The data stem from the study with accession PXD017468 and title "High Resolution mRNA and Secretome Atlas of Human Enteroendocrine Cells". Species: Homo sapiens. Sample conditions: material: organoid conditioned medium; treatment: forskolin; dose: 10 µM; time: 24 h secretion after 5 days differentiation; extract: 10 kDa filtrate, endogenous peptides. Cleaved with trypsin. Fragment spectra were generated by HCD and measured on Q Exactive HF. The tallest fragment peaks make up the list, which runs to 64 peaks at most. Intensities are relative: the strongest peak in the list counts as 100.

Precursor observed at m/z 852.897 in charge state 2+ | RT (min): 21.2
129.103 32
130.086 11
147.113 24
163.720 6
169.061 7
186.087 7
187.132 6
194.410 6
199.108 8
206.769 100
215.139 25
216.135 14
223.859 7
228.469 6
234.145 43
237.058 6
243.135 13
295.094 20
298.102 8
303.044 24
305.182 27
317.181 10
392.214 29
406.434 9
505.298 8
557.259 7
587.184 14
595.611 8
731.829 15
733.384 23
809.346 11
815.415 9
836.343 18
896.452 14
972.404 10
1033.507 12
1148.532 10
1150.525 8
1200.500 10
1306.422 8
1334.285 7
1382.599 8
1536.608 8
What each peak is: 147.113 (y1 +K) | 234.145 (y2 +S) | 305.182 (y3 +A) | 392.214 (y4 +S) | 505.298 (y5 +L) | 733.384 (y7 +NN) | 896.452 (y8 +Y) | 1033.507 (y9 +H) | 1148.532 (y10 +D) | 731.829 (y13 2+ +GQE) | 243.135 (b2 +LE) | 557.259 (b5 +GQE) | 809.346 (b7 +DH) | 972.404 (b8 +Y) | 1200.500 (b10 +NN) | 129.103 (y1-H2O) | 130.086 (y1-NH3) | 216.135 (y2-H2O) | 1382.599 (b12-H2O) | 215.139 (a2) | 186.087 (internal GQ)
Sequences that fit:
1) LEGQEDHYNNLSASK [high, 99%]
Modified residues: none | Chemical formula: C71H109N21O28 | Calculated monoisotopic mass: 1703.7751 Da | Protein: Keratin, type I cytoskeletal 19 (KRT19, P08727) | Location: 384-398 | Termini: one end was not made by the enzyme